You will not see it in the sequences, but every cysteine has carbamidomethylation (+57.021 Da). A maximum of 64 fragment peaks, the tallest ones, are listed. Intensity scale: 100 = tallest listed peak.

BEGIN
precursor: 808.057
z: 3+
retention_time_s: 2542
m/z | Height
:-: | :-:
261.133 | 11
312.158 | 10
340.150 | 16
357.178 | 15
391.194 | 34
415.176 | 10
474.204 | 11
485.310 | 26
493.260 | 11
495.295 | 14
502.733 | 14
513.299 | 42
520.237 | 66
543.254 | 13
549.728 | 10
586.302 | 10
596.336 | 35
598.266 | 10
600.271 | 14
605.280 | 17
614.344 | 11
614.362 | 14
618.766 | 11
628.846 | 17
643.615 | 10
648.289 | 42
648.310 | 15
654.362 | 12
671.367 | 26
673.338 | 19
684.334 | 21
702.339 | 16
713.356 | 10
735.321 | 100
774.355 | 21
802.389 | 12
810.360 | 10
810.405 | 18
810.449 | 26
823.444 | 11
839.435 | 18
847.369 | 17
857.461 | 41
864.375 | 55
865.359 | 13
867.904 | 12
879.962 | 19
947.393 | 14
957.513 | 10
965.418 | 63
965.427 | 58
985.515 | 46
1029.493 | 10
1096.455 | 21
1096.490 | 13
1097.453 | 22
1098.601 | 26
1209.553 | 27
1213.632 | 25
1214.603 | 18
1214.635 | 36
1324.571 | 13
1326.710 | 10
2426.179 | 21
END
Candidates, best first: {"LASQLTGWQIDIMTESQESER": "very high, 99%"}
Molecular formula: C102H164N28O38S
Share of listed intensity explained: 64%
Bond coverage: 14 of 20
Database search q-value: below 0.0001
Source protein: Transcription termination/antitermination protein NusA (nusA, A0A0H3C3M7)
Protein positions: 336-356
Neutral mass: 2421.149 Da
Peak identities: 391.194 (y3), 520.237 (y4), 648.289 (y5), 735.321 (y6), 864.375 (y7), 965.418 (y8), 1096.455 (y9), 1209.553 (y10), 605.280 (y10++), 1324.571 (y11), 513.299 (b5), 614.344 (b6), 671.367 (b7), 857.461 (b8), 985.515 (b9), 1098.601 (b10), 1213.632 (b11), 1326.710 (b12), 947.393 (y8-H2O), 474.204 (y8-H2O++), 774.355 (y13-H2O++), 495.295 (b5-H2O), 596.336 (b6-H2O), 839.435 (b8-H2O), 485.310 (a5), 957.513 (a9), 802.389 (p-NH3+++), 357.178 (int(QID)), 543.254 (int(WQID)), 1097.453 (y9 isotope), 1214.635 (b11 isotope)

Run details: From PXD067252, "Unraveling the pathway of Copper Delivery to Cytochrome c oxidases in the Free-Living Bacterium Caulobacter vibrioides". Material from Caulobacter vibrioides NA1000 was analysed. Sample details: strain: NA1000; material: whole cells. The digest was prepared with trypsin. Instrument: timsTOF Pro.